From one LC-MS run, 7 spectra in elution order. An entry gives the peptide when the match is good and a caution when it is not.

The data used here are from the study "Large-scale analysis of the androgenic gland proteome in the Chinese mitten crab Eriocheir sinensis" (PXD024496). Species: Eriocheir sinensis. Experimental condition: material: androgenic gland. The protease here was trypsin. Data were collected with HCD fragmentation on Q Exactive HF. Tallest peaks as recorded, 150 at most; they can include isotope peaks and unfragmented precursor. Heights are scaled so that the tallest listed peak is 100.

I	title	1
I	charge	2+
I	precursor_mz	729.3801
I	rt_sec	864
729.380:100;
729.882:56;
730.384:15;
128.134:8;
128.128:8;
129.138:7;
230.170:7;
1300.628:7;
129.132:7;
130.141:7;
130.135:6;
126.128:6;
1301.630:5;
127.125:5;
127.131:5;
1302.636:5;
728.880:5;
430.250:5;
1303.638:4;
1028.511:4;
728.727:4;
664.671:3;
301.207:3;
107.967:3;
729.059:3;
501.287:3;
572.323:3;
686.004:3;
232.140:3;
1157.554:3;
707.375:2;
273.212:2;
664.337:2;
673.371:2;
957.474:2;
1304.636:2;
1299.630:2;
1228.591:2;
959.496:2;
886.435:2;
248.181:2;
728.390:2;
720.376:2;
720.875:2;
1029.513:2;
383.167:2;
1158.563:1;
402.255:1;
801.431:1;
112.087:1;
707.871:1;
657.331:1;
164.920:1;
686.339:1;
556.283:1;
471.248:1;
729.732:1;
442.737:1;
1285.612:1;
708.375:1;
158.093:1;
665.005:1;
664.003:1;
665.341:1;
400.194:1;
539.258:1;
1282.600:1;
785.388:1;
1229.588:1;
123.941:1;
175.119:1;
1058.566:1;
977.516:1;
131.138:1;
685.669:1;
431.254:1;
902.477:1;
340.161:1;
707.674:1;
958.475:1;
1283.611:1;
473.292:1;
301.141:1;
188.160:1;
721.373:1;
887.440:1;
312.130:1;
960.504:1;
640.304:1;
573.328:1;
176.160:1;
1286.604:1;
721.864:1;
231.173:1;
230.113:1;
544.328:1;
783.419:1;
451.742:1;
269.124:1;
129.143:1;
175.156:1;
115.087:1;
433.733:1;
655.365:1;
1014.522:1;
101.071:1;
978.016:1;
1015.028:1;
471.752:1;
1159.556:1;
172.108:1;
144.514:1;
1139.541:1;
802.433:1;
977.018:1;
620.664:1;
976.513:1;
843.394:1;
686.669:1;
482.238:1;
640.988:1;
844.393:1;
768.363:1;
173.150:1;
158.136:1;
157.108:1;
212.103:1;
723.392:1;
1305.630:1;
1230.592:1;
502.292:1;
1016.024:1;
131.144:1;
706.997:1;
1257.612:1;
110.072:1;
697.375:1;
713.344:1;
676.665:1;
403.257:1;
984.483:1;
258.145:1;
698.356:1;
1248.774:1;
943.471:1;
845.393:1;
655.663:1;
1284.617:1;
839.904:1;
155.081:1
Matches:
  (tmt)-AEAATQTGVAN(-nh3)GR	75%
  something unlisted	25%
Annotation: 101.07 = imm(Q) | 112.09 = imm(R-NH3) | 126.13 = reporter | 127.13 = reporter | 127.13 = reporter | 128.13 = reporter | 128.13 = reporter | 129.13 = reporter | 129.14 = reporter | 129.14 = reporter | 130.14 = reporter | 130.14 = reporter | 131.14 = reporter | 131.14 = reporter | 157.11 = y1-H2O+ | 158.09 = y1-NH3+ | 175.12 = y1+ | 212.10 = internal-TQ-H2O | 230.11 = internal-TQ | 230.17 = cleaved tag | 231.17 = cleaved tag M+1 | 232.14 = y2+ | 258.15 = internal-TGV | 273.21 = a1+ | 301.21 = b1+ | 312.13 = y3-NH3+ | 383.17 = y4-NH3+ | 400.19 = y4+ | 402.26 = a2+ | 403.26 = a2+ M+1 | 430.25 = b2+ | 431.25 = b2+ M+1 | 473.29 = a3+ | 482.24 = y5-NH3+ | 501.29 = b3+ | 502.29 = b3+ M+1 | 539.26 = y6-NH3+ | 544.33 = a4+ | 556.28 = y6+ | 572.32 = b4+ | 573.33 = b4+ M+1 | 640.30 = y7-NH3+ | 655.37 = b5-H2O+ | 657.33 = y7+ | 673.37 = b5+ | 720.38 = prec-H2O++ | 720.88 = prec-H2O++ M+1 | 721.37 = prec-H2O++ M+2 | 729.38 = prec++ | 729.88 = prec++ M+1 | 730.38 = prec++ M+2 | 768.36 = y8-NH3+ | 783.42 = b6-H2O+ | 785.39 = y8+ | 801.43 = b6+ | 802.43 = b6+ M+1 | 886.44 = y9+ | 887.44 = y9+ M+1 | 902.48 = b7+ | 957.47 = y10+ | 958.48 = y10+ M+1 | 959.50 = b8+ | 960.50 = b8+ M+1 | 1028.51 = y11+ | 1029.51 = y11+ M+1 | 1058.57 = b9+ | 1139.54 = y12-H2O+ | 1157.55 = y12+ | 1158.56 = y12+ M+1

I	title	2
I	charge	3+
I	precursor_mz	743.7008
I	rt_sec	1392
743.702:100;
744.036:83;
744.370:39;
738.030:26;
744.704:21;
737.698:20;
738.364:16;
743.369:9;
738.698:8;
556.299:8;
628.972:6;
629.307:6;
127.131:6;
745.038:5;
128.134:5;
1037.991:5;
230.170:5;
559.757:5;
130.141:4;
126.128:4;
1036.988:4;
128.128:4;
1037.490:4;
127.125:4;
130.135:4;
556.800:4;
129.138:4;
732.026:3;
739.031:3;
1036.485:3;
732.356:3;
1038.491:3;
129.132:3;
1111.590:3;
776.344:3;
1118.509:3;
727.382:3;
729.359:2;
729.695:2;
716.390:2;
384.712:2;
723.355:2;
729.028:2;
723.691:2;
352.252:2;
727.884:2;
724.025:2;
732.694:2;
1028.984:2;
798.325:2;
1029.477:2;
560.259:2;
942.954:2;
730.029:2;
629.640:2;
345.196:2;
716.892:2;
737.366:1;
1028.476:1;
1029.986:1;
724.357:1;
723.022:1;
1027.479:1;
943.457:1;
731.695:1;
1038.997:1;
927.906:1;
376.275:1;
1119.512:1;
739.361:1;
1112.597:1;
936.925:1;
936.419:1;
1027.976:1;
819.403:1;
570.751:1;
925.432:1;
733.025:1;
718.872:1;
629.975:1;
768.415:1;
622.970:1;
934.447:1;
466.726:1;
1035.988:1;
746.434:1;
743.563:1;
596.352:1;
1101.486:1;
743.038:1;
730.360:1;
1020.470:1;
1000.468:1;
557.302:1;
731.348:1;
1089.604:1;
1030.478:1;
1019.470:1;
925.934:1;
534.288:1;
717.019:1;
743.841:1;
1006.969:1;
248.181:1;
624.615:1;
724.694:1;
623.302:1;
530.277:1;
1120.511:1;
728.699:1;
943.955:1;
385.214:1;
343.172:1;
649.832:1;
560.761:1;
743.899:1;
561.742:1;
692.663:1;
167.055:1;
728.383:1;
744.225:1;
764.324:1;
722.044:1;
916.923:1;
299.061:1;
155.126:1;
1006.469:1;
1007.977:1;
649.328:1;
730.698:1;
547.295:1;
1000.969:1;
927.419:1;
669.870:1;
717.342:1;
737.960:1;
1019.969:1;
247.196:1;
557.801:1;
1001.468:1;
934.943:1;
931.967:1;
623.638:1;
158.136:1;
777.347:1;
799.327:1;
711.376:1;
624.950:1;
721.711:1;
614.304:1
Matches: no peptide assigned

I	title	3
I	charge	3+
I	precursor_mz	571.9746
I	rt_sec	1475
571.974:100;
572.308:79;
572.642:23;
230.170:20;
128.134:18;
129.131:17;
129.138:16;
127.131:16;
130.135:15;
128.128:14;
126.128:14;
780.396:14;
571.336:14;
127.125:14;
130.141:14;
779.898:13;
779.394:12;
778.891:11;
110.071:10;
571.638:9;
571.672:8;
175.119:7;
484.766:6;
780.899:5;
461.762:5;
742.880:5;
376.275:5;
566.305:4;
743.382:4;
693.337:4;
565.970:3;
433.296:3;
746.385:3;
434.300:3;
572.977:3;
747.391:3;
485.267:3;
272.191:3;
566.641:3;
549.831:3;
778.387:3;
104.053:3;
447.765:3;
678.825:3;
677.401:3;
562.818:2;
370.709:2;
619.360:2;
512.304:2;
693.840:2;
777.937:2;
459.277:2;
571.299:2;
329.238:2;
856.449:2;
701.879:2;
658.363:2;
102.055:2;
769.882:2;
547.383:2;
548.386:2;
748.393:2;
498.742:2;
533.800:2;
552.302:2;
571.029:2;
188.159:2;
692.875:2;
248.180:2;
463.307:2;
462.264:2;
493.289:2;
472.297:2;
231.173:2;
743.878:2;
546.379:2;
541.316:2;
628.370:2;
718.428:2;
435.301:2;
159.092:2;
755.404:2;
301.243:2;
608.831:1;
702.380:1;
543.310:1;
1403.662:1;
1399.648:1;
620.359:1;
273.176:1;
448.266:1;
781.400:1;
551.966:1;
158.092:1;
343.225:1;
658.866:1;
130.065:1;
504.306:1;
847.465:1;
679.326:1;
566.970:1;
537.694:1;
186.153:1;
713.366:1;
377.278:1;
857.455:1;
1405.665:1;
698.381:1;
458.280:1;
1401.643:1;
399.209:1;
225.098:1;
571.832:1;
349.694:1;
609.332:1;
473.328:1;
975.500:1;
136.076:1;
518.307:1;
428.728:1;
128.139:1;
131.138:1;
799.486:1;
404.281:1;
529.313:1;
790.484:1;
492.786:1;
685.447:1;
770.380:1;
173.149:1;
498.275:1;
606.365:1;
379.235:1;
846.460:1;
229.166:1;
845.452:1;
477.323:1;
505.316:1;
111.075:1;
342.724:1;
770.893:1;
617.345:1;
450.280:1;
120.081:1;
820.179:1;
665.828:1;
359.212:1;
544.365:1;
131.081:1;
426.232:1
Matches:
  (tmt)-VGGSSEVEVNEK(tmt) and a sodium ion in place of a proton (+21.982 Da), position not fixed by the fragments	75%
  something unlisted	25%
Annotation: 102.06 = imm(E) | 126.13 = reporter | 127.13 = reporter | 127.13 = reporter | 128.13 = reporter | 128.13 = reporter | 128.14 = reporter | 129.13 = reporter | 129.14 = reporter | 130.14 = reporter | 130.14 = reporter | 131.14 = reporter | 230.17 = cleaved tag | 231.17 = cleaved tag M+1 | 301.24 = a1+ | 329.24 = b1+ | 376.28 = y1+ | 377.28 = y1+ M+1 | 484.77 = y6++ | 485.27 = y6++ M+1 | 505.32 = y2+ | 512.30 = b4-H2O+ | 565.97 = prec-H2O+++ | 566.31 = prec-H2O+++ M+1 | 566.64 = prec-H2O+++ M+2 | 566.97 = prec-H2O+++ M+3 | 571.97 = prec+++ | 572.31 = prec+++ M+1 | 572.64 = prec+++ M+2 | 572.98 = prec+++ M+3 | 617.35 = b5+ | 619.36 = y3+ | 620.36 = y3+ M+1 | 693.34 = y11++ | 693.84 = y11++ M+1 | 718.43 = y4+ | 746.39 = b6+ | 747.39 = b6+ M+1 | 748.39 = b6+ M+2 | 845.45 = b7+ | 846.46 = b7+ M+1 | 857.46 = prec++

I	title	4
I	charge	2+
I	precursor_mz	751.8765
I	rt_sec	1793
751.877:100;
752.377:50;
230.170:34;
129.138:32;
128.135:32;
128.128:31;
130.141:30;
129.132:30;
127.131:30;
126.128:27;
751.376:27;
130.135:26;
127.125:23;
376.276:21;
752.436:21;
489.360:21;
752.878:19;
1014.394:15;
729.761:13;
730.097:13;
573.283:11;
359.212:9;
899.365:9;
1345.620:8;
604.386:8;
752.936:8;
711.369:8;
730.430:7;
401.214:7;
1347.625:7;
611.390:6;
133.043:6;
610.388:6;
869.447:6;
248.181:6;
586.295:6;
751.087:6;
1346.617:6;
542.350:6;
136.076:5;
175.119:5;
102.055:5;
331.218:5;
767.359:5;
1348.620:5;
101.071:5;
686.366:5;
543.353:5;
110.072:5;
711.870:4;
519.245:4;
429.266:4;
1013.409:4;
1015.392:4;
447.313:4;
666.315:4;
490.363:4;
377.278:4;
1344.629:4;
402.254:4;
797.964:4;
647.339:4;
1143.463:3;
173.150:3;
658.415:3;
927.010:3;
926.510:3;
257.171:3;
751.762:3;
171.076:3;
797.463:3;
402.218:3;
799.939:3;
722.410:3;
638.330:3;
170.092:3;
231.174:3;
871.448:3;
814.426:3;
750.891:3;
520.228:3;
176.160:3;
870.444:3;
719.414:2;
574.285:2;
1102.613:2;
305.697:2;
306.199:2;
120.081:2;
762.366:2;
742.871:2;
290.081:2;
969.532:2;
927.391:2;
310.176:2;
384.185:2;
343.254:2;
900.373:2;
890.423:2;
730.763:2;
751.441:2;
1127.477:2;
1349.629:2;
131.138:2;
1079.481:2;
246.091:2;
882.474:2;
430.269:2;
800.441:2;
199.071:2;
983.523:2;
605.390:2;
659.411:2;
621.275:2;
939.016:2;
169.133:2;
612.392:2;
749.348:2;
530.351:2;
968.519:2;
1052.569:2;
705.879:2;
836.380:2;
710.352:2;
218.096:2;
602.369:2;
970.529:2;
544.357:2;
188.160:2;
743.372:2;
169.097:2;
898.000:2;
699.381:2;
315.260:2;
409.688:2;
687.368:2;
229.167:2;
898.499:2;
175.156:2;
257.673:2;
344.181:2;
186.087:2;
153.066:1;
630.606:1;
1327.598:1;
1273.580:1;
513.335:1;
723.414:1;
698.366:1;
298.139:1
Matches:
  (tmt)-EC(cam)TYDDIK(tmt) with an M+1 precursor	90%
PTMs: a TMT 6/10/11-plex tag on the N-terminus, carbamidomethylation on C2 and a TMT 6/10/11-plex tag on K8; Matched intensity: 40%; Cleavages seen: 7 of 7; From protein: Glyceraldehyde-3-phosphate dehydrogenase (D7RF64); Residues: 249-256
Annotation: 102.06 = imm(E) | 126.13 = reporter | 127.13 = reporter | 127.13 = reporter | 128.13 = reporter | 128.14 = reporter | 129.13 = reporter | 129.14 = reporter | 130.14 = reporter | 130.14 = reporter | 131.14 = reporter | 133.04 = imm(C(cam)) | 136.08 = imm(Y) | 230.17 = cleaved tag | 231.17 = cleaved tag M+1 | 331.22 = a1+ | 359.21 = b1+ | 376.28 = y1+ | 377.28 = y1+ M+1 | 489.36 = y2+ | 490.36 = y2+ M+1 | 519.25 = b2+ | 604.39 = y3+ | 605.39 = y3+ M+1 | 719.41 = y4+ | 742.87 = prec-NH3++ | 743.37 = prec-NH3++ M+1 | 882.47 = y5+ | 983.52 = y6+ | 1013.41 = b6+

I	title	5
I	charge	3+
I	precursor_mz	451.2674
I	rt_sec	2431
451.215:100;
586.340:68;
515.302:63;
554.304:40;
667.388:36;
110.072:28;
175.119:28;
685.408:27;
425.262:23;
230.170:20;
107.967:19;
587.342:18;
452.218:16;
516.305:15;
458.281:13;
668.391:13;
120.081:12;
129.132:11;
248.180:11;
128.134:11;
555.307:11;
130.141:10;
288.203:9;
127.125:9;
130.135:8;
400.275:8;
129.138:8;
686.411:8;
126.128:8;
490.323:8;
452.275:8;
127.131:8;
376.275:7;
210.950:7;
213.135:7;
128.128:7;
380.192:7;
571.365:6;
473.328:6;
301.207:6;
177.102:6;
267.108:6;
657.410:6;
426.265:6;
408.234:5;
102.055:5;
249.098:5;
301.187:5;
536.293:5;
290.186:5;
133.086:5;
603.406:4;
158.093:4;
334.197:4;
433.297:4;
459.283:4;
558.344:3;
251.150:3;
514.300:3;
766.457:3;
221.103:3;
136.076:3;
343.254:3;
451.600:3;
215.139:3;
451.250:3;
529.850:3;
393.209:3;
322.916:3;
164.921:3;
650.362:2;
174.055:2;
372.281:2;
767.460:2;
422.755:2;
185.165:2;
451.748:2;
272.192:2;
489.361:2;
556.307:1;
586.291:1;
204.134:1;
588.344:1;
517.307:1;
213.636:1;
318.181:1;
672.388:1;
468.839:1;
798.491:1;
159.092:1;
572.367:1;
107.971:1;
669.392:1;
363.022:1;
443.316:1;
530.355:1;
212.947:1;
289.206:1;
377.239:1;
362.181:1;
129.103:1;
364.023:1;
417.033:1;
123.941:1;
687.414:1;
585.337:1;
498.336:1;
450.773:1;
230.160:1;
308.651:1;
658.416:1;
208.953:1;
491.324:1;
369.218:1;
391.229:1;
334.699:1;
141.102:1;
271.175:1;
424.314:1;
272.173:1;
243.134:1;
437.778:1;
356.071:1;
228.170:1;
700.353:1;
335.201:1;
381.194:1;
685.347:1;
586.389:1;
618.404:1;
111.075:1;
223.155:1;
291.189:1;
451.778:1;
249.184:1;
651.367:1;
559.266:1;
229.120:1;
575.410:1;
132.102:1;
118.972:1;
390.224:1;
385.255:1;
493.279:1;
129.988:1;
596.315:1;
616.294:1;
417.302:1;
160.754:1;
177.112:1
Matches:
  (tmt)-AVDAVIEHLR	99%
PTMs: a TMT 6/10/11-plex tag on the N-terminus; Mass error: -1.4 ppm; Matched intensity: 64%; Cleavages seen: 9 of 9; From protein: Heat shock protein 60 (HSP60, A0A0H4ADE0); Residues: 146-155; Specificity: one end was not made by the enzyme
Annotation: 102.06 = imm(E) | 110.07 = imm(H) | 111.08 = imm(H) M+1 | 126.13 = reporter | 127.13 = reporter | 127.13 = reporter | 128.13 = reporter | 128.13 = reporter | 129.13 = reporter | 129.14 = reporter | 130.14 = reporter | 130.14 = reporter | 158.09 = y1-NH3+ | 175.12 = y1+ | 213.14 = y3++ | 213.64 = y3++ M+1 | 215.14 = internal-IE-CO | 223.16 = internal-HL-CO | 230.17 = cleaved tag | 243.13 = internal-IE | 249.10 = internal-EH-H2O | 251.15 = internal-HL | 267.11 = internal-EH | 271.18 = y2-NH3+ | 288.20 = y2+ | 289.21 = y2+ M+1 | 301.21 = b1+ | 318.18 = y8+++ | 334.20 = y5++ | 334.70 = y5++ M+1 | 362.18 = internal-IEH-H2O | 372.28 = a2+ | 380.19 = internal-IEH | 381.19 = internal-IEH M+1 | 400.28 = b2+ | 408.23 = y3-NH3+ | 425.26 = y3+ | 426.27 = y3+ M+1 | 493.28 = internal-IEHL | 515.30 = b3+ | 516.31 = b3+ M+1 | 517.31 = b3+ M+2 | 536.29 = y4-H2O+ | 554.30 = y4+ | 555.31 = y4+ M+1 | 556.31 = y4+ M+2 | 558.34 = a4+ | 586.34 = b4+ | 587.34 = b4+ M+1 | 588.34 = b4+ M+2 | 650.36 = y5-NH3+ | 651.37 = y5-NH3+ M+1 | 657.41 = a5+ | 658.42 = a5+ M+1 | 667.39 = y5+ | 668.39 = y5+ M+1 | 669.39 = y5+ M+2 | 685.41 = b5+ | 686.41 = b5+ M+1 | 687.41 = b5+ M+2 | 766.46 = y6+ | 767.46 = y6+ M+1 | 798.49 = b6+

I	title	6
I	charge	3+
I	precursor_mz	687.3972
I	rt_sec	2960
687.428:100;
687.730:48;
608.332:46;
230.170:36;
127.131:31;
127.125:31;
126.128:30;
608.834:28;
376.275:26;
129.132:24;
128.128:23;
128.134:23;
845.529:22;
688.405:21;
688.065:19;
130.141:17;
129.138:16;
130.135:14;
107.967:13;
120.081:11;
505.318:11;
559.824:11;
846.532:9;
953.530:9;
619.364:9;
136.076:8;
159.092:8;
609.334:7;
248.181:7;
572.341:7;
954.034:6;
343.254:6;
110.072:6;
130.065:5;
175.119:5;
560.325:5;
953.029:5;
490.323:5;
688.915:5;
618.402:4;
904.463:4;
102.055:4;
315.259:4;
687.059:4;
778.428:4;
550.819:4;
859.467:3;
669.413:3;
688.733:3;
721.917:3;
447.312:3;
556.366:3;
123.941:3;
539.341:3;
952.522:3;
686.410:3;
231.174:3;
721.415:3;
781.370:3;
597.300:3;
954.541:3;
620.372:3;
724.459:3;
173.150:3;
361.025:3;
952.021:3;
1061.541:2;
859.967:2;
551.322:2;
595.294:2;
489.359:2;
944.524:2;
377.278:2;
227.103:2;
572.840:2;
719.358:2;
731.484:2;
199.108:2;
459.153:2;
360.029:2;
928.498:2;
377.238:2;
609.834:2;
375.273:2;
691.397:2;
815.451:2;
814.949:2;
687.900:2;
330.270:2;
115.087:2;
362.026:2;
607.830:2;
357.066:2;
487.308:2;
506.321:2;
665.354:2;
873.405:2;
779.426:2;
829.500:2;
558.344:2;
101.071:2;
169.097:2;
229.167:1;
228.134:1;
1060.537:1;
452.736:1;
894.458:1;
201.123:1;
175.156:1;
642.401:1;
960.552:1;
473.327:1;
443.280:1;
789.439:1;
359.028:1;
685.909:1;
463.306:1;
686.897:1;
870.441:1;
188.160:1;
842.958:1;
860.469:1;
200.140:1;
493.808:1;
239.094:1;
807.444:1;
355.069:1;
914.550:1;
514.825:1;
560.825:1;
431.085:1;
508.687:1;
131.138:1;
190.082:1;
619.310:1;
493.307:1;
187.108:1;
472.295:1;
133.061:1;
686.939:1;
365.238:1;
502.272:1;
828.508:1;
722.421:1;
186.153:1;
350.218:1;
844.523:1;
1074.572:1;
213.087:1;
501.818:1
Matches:
  (tmt)-IFEPIRDN(deam)NLLEK(tmt)	99%
PTMs: a TMT 6/10/11-plex tag on the N-terminus, deamidation on N8 and a TMT 6/10/11-plex tag on K13; Mass error: -1.1 ppm; Matched intensity: 54%; Cleavages seen: 11 of 12; From protein: Cryptocyanin (A0A0A6ZD98); Residues: 45-57
Annotation: 102.06 = imm(E) | 120.08 = imm(F) | 126.13 = reporter | 127.13 = reporter | 127.13 = reporter | 128.13 = reporter | 128.13 = reporter | 129.13 = reporter | 129.14 = reporter | 130.14 = reporter | 130.14 = reporter | 131.14 = reporter | 199.11 = internal-EP-CO | 200.14 = internal-NL-CO | 227.10 = internal-EP | 228.13 = internal-NL | 230.17 = cleaved tag | 231.17 = cleaved tag M+1 | 315.26 = a1+ | 343.25 = b1+ | 376.28 = y1+ | 377.28 = y1+ M+1 | 487.31 = y2-H2O+ | 490.32 = b2+ | 493.31 = b6++ | 493.81 = b6++ M+1 | 505.32 = y2+ | 506.32 = y2+ M+1 | 550.82 = b7++ | 551.32 = b7++ M+1 | 597.30 = internal-PIRDN(deam) | 607.83 = y8-NH3++ | 608.33 = b8++ | 608.83 = b8++ M+1 | 609.33 = b8++ M+2 | 609.83 = b8++ M+3 | 618.40 = y3+ | 619.36 = b3+ | 620.37 = b3+ M+1 | 665.35 = b9++ | 721.42 = y10++ | 721.92 = y10++ M+1 | 722.42 = y10++ M+2 | 731.48 = y4+ | 828.51 = y5-NH3+ | 829.50 = b5+ | 842.96 = b12++ | 845.53 = y5+ | 846.53 = y5+ M+1 | 859.47 = y12++ | 859.97 = y12++ M+1 | 860.47 = y12++ M+2 | 960.55 = y6+

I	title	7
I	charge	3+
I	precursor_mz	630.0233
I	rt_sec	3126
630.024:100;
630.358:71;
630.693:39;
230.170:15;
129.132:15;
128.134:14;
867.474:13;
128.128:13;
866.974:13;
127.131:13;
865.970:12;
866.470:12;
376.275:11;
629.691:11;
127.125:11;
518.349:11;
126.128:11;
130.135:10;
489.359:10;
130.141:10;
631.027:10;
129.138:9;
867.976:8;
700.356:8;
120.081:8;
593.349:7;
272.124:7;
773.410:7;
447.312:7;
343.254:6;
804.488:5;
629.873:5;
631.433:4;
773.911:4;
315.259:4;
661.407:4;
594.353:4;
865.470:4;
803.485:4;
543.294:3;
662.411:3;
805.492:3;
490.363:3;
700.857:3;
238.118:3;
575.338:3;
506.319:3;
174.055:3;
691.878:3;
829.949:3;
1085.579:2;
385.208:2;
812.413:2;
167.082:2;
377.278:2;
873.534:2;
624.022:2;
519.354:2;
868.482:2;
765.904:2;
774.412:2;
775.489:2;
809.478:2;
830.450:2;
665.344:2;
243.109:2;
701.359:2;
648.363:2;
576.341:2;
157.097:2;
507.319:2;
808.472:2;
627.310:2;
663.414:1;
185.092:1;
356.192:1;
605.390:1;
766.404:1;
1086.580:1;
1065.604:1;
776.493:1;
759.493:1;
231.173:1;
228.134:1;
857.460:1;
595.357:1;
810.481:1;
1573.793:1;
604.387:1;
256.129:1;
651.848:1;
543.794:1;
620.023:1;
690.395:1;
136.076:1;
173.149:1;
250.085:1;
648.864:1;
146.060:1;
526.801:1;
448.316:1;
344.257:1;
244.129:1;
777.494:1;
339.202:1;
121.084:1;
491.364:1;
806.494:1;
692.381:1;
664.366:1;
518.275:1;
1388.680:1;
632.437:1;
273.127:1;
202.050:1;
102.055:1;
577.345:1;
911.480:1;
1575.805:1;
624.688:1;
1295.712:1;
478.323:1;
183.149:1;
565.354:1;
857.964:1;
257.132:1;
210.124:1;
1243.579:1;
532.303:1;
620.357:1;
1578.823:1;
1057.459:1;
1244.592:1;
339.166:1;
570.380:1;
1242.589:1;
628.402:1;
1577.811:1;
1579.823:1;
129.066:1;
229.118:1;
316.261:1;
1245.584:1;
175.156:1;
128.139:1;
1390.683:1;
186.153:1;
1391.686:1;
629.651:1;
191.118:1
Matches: unassigned